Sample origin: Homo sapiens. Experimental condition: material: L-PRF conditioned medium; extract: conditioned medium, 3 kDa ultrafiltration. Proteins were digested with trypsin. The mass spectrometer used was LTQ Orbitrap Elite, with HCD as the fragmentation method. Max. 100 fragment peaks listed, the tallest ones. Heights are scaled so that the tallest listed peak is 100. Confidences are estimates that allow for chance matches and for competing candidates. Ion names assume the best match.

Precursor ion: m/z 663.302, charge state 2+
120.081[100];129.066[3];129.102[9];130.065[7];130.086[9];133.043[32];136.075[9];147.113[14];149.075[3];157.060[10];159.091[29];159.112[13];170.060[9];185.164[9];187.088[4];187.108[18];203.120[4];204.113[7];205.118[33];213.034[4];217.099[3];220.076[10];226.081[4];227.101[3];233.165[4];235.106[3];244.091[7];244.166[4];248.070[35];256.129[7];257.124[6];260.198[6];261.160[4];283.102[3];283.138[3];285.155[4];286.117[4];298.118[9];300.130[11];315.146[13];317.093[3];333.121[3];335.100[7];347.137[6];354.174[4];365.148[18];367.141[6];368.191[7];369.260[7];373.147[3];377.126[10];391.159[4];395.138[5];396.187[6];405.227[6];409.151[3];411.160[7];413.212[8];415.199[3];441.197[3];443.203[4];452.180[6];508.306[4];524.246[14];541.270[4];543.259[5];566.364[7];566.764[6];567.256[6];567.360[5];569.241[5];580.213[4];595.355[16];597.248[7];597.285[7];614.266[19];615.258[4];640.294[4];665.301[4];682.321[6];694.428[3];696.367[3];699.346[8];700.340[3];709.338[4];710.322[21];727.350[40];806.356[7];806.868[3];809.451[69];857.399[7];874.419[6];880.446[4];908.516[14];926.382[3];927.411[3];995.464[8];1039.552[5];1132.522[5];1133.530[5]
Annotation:
F immonium 120.081
C(cam) immonium 133.043
W immonium 159.091
y2-H2O 187.108
y2 205.118
int GNI 285.155
b2-NH3 298.118
int QGN 300.130
b2 315.146
int SC(cam)S-H2O 317.093
int SC(cam)S 335.100
y3-H2O 347.137
y3 365.148
int FSC(cam)-H2O 377.126
int FSC(cam) 395.138
int QGNI 413.212
b3 443.203
y4 452.180
b5 614.266
b6-H2O 709.338
b6-NH3 710.322
b6 727.350
b7-NH3 857.399
b7 874.419
First choice: WQQGNIFSC(cam)SV (very high, 99%)
Chemical formula: C58H84N16O18S
Source protein: Immunoglobulin heavy constant gamma 3 (IGHG3, P01860)
Residues: 347-357
Taxon: Homo sapiens
Neutral mass: 1324.589 Da